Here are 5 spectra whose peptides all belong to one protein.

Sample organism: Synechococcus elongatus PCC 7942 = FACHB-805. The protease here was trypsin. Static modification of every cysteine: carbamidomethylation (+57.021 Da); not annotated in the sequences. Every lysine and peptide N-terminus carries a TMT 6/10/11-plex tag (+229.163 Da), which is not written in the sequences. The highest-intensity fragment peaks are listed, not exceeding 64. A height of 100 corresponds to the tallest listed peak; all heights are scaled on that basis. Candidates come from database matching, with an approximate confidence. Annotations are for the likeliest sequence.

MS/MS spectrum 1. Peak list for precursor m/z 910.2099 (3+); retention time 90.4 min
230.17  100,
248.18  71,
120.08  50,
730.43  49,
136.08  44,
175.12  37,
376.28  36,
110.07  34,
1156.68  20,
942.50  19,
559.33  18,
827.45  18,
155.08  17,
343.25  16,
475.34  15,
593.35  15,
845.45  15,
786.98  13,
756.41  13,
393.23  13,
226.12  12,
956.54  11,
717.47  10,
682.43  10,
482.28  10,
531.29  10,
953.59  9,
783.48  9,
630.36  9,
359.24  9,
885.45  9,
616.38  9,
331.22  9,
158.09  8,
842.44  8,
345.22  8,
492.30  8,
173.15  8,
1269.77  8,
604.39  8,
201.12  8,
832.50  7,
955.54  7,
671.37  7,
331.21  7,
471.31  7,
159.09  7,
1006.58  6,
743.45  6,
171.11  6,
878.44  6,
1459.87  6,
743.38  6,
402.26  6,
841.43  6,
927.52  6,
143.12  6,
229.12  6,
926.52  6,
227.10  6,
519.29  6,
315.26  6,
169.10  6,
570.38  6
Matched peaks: 226.12 -> PAG internal | 230.17 -> whole tag | 331.22 -> b1 | 359.24 -> y4²⁺ | 376.28 -> y1 | 475.34 -> y2 | 559.33 -> b3 | 604.39 -> y3 | 616.38 -> b7²⁺ | 630.36 -> b4 | 717.47 -> y4 | 730.43 -> b9²⁺ | 743.45 -> b5 | 786.98 -> b10²⁺ | 832.50 -> y5 | 1006.58 -> b15²⁺ | 1156.68 -> y9 | 1269.77 -> y10 | 1459.87 -> b9
Top candidate: TIDALMKLDLPAGVDIEVK
Reliability: almost certain, 99%

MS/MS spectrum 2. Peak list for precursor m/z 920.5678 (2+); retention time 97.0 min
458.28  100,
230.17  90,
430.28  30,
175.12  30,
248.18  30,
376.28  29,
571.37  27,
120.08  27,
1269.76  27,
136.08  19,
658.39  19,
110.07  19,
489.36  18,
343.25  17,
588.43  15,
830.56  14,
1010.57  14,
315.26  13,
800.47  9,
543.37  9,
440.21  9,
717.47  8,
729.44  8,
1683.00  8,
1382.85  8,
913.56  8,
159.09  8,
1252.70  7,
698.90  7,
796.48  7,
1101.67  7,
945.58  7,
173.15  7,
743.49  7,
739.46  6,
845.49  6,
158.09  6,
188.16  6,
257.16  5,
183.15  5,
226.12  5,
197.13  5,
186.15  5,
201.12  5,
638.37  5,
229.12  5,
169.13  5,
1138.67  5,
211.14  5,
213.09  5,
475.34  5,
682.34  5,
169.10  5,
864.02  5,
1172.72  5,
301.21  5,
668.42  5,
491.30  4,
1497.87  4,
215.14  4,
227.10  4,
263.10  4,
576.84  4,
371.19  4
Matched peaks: 226.12 -> PAG internal | 230.17 -> whole tag | 315.26 -> a1 | 343.25 -> b1 | 440.21 -> PAGVD internal | 458.28 -> b2 | 489.36 -> y2 | 543.37 -> a3 | 571.37 -> b3 | 588.43 -> y3 | 668.42 -> b4 | 717.47 -> y4 | 739.46 -> b5 | 796.48 -> b6 | 830.56 -> y5 | 945.58 -> y6 | 1010.57 -> b8 | 1101.67 -> y8 | 1172.72 -> y9 | 1252.70 -> b10 | 1269.76 -> y10 | 1382.85 -> y11 | 1497.87 -> y12
Top candidate: LDLPAGVDIEVKL
Reliability: almost certain, 99%

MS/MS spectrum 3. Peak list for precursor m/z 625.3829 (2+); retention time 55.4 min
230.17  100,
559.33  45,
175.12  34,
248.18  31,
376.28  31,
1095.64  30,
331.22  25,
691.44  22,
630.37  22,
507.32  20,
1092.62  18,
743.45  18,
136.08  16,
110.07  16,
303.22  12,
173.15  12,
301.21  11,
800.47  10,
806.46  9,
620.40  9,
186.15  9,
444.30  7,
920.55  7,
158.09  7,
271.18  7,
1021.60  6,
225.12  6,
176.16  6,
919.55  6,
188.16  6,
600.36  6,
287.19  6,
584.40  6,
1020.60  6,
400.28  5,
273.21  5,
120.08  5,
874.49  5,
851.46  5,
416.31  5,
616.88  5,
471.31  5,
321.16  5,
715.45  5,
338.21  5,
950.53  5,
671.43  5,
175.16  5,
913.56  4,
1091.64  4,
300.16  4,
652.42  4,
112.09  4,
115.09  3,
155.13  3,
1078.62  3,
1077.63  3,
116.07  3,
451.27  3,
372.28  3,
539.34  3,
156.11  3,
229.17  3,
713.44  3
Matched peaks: 230.17 -> whole tag | 300.16 -> IDA internal | 303.22 -> a1 | 331.22 -> b1 | 376.28 -> y1 | 416.31 -> a2 | 444.30 -> b2 | 507.32 -> y2 | 559.33 -> b3 | 620.40 -> y3 | 630.37 -> b4 | 691.44 -> y4 | 715.45 -> a5 | 743.45 -> b5 | 806.46 -> y5 | 874.49 -> b6 | 919.55 -> y6 | 920.55 -> y6 M+1
Top candidate: TIDALMK
Reliability: almost certain, 99%
Further peaks fit a co-eluting peptide: AVALSELYR, charge 2, m/z 625.87; its peaks: 175.12 -> y1 | 400.28 -> b2 | 451.27 -> y3 | 471.31 -> b3 | 584.40 -> b4 | 671.43 -> b5 | 800.47 -> b6 | 851.46 -> y7 | 913.56 -> b7 | 950.53 -> y8

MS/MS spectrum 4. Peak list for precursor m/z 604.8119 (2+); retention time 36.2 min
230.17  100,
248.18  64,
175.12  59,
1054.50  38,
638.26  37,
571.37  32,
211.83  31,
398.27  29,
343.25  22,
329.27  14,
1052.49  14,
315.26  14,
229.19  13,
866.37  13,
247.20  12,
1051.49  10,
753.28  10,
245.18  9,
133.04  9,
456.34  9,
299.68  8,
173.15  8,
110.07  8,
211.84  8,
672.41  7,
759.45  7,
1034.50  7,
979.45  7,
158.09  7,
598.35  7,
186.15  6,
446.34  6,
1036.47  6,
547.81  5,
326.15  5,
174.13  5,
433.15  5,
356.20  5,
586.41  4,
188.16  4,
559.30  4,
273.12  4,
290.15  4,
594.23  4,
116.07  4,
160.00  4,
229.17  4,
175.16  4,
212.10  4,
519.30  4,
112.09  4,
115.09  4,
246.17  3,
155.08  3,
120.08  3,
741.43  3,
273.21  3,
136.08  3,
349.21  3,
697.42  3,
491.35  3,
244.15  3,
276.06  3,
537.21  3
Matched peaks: 112.09 -> R-NH3 immonium | 133.04 -> C(cam) immonium | 158.09 -> y1-NH3 | 175.12 -> y1 | 230.17 -> whole tag | 273.12 -> y2-NH3 | 290.15 -> y2 | 315.26 -> a1 | 343.25 -> b1 | 433.15 -> y3-NH3 | 456.34 -> b2 | 537.21 -> y4 | 571.37 -> b3 | 638.26 -> y5 | 672.41 -> b4 | 741.43 -> b5-H2O | 753.28 -> y6 | 759.45 -> b5 | 866.37 -> y7 | 1034.50 -> b7
Top candidate: LLDTSCDR
Reliability: almost certain, 99%

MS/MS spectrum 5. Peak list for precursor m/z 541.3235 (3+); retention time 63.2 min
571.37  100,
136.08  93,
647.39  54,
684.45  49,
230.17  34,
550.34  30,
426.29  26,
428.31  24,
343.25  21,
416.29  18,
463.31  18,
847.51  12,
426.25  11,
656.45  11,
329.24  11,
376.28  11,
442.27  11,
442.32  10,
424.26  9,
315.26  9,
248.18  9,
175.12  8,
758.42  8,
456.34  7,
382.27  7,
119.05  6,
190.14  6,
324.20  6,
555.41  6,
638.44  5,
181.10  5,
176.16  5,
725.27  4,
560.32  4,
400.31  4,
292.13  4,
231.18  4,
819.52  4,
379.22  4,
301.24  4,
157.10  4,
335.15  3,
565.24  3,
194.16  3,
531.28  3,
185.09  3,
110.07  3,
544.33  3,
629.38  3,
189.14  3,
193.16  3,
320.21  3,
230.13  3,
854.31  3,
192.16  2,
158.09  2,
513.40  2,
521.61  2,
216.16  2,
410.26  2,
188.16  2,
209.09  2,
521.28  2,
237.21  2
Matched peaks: 136.08 -> Y immonium | 157.10 -> PS-CO internal | 185.09 -> PS internal | 230.17 -> whole tag | 292.13 -> YQ internal | 315.26 -> a1 | 324.20 -> y4²⁺ | 343.25 -> b1 | 376.28 -> y1 | 379.22 -> y5-H2O²⁺ | 456.34 -> b2 | 463.31 -> y2 | 550.34 -> y3 | 571.37 -> b3 | 629.38 -> y4-H2O | 647.39 -> y4 | 684.45 -> b4 | 758.42 -> y5-NH3 | 819.52 -> a5 | 847.51 -> b5
Top candidate: IIDIYQPSSK
Reliability: almost certain, 99%
Further peaks fit a co-eluting peptide: IVITLECTECR, charge 3, m/z 541.62; its peaks: 175.12 -> y1 | 335.15 -> y2 | 442.32 -> b2 | 555.41 -> b3 | 565.24 -> y4 | 656.45 -> b4 | 725.27 -> y5 | 854.31 -> y6

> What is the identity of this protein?
Small ribosomal subunit protein uS10 (rpsJ, Q31PV6).

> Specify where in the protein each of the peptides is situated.
LLDTSCDR (20-27), IIDIYQPSSK (76-85), TIDALMK (86-92), TIDALMKLDLPAGVDIEVK (86-104), LDLPAGVDIEVKL (93-105).

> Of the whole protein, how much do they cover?
Out of 105 residues, 38; that is 36%.